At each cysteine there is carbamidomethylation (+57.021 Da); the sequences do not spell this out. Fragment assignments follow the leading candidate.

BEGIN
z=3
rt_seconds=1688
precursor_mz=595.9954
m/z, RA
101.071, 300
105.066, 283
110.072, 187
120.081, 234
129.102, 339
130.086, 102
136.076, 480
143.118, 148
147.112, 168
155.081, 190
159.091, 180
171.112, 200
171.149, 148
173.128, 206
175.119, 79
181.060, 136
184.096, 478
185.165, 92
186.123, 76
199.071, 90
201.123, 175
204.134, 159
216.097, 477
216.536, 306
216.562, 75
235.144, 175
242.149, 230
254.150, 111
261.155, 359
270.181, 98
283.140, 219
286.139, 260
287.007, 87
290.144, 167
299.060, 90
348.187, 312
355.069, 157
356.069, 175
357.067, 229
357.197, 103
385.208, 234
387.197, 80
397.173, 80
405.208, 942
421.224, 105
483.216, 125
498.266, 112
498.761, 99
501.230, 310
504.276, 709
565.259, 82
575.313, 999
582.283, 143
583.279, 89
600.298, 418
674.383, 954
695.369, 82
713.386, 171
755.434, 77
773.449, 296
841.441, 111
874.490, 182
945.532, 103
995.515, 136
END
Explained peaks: 147.112 is y1, 204.134 is y2, 261.155 is y3, 348.187 is y4, 405.208 is y5, 504.276 is y6, 575.313 is y7, 674.383 is y8, 773.449 is y9, 874.490 is y10, 945.532 is y11, 216.097 is b2, 501.230 is b4, 600.298 is b5, 713.386 is b6, 357.197 is b6++, 841.441 is b7, 421.224 is b7++, 129.102 is y1-H2O, 130.086 is y1-NH3, 186.123 is y2-H2O, 387.197 is y5-H2O, 755.434 is y9-H2O, 199.071 is b2-NH3, 483.216 is b4-H2O, 582.283 is b5-H2O, 695.369 is b6-H2O, 995.515 is b9-H2O, 498.266 is b9-H2O++, 143.118 is internal VA-CO, 171.112 is internal VA, 173.128 is internal TV-CO, 201.123 is internal TV, 242.149 is internal LQ, 270.181 is internal VVA, 286.139 is internal GK(+100.02), 385.208 is internal GK(+100.02)V, 101.071 is immonium Q
Candidates:
1. SQGK(+100.02)VLQATVVAVGSGGK: 99%
Chemical formula: C76H132N22O27
Error: +0.6 ppm
Bonds covered: 15 of 17
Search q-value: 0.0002

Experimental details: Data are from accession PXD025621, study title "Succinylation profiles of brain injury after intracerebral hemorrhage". Sampled organism(s): Mus musculus. Brain tissue lysed in urea buffer with nicotinamide and trichostatin A, trypsin-digested, succinyllysine peptides enriched with antibody beads, C18 ZipTip desalting; EASY-nLC 1200 reverse-phase gradient, Q Exactive HF(-X) data-dependent HCD, label-free quantification. Experimental condition: strain: C57BL/6; material: brain tissue; treatment: sham (saline injection); time: 3 days after surgery; extract: succinyllysine-enriched peptides. Proteolysis was carried out with trypsin. Instrument = Q Exactive HF; fragmentation = HCD.